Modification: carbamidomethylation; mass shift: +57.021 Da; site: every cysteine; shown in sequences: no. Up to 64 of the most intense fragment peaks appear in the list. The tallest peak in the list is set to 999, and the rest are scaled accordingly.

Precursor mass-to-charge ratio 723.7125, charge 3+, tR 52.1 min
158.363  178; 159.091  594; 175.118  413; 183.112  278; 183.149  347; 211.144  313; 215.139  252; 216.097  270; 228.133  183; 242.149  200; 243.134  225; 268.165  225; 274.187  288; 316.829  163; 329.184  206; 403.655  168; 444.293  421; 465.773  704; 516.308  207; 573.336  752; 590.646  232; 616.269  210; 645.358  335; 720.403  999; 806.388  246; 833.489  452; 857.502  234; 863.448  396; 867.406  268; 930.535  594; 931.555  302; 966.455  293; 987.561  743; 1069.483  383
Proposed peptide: AGLSPENLGDDLGPLFEAVVR, confident, 99%
Formula: C96H153N25O32
Calculated monoisotopic mass: 2168.1113 Da
Precursor mass error: +2.0 ppm
Bonds covered: 11 of 20
Precursor neutral mass: 2168.116 Da
Order not fixed by the main ion series: A1-L3, P5-D11, A18-V19
Ion assignments:
720.403 y6
573.336 y5
987.561 y9
465.773 y8^2+
930.535 y8
833.489 y7
444.293 y4
175.118 y1
863.448 y16-H2O^2+
1069.483 b11
183.149 int PL-CO
211.144 int PL
274.187 y2
268.165 int LGP
329.184 b4
242.149 b3
228.133 int NL

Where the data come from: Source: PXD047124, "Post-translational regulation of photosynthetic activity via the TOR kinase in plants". Source species: Nicotiana benthamiana. Sample conditions: material: leaf; treatment: biotin labelling; time: 2 h; extract: streptavidin enrichment of biotinylated proteins. Proteins were cut into peptides with trypsin. For these measurements the instrument was Q Exactive and fragmentation was done by HCD.